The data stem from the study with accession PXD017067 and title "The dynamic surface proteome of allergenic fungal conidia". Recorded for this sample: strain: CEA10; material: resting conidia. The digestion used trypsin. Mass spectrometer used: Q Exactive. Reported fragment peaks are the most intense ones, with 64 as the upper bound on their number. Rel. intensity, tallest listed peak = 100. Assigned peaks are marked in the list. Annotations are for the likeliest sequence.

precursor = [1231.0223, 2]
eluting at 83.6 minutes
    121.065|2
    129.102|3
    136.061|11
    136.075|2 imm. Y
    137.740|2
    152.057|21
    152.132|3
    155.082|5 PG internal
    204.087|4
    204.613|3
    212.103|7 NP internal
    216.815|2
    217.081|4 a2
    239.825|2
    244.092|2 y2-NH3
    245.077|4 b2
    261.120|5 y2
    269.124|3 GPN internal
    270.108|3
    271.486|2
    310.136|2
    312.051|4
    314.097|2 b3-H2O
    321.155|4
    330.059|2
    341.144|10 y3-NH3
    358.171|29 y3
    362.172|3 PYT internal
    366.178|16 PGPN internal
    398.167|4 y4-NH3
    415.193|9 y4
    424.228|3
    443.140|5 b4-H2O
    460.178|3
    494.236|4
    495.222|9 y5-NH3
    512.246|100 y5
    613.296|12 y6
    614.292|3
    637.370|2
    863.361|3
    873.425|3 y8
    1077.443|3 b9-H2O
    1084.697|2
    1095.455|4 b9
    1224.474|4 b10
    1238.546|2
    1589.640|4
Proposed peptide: DESEYDEKVEYSNPYTPGPNQ 0.90
Mods: none; Precursor error: +2.4 ppm; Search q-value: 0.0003; Source protein: Conidial surface nicotinamide adenine dinucleotide glycohydrolase nadA (nadA, Q4WL81); Specificity: one end was not made by the enzyme; Residues the ladder does not order: D1-E2, S3-V9, Y11-N13, P14-Y15, N20-Q21